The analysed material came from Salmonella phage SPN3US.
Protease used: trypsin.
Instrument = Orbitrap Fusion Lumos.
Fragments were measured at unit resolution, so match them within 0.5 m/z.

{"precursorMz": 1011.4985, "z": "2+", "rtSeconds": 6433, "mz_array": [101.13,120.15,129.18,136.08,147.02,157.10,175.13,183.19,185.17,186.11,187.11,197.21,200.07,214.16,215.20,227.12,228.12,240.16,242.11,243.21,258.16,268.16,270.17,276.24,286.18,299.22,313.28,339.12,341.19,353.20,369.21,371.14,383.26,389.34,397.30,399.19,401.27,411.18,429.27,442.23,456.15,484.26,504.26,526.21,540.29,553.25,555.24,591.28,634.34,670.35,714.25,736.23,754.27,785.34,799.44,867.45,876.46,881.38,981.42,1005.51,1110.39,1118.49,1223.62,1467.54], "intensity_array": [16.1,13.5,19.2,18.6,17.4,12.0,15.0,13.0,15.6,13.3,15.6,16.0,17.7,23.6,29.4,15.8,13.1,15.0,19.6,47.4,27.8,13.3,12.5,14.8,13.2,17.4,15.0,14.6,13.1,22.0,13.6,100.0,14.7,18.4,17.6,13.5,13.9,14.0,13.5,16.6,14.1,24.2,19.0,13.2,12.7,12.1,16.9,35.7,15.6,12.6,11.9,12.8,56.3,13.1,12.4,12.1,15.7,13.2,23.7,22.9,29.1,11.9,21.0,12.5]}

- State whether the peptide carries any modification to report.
  Modifications to report: none.

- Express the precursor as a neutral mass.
  2020.982 Da, the result of (m/z minus 1.00728) times 2.

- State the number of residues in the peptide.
  17 amino acid residues.

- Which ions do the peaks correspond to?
  - 147.02: y1 +K
- 276.24: y2 +E
- 389.34: y3 +L
- 504.26: y4 +D
- 591.28: y5 +S
- 754.27: y6 +Y
- 867.45: y7 +I
- 981.42: y8 +N
- 1110.39: y9 +E
- 1223.62: y10 +I
- 1467.54: y12 +DE
- 243.21: b2 +IE
- 371.14: b3 +Q
- 484.26: b4 +L
- 555.24: b5 +A
- 670.35: b6 +D
- 799.44: b7 +E
- 258.16: y2-18
- 353.20: b3-18
- 215.20: a2
- 456.15: a4
- 136.08: Imm-Y

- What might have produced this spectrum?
  IEQLADEIENIYSDLEK 99%

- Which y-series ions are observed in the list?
  y1, y2, y3, y4, y5, y6, y7, y8, y9, y10 and y12.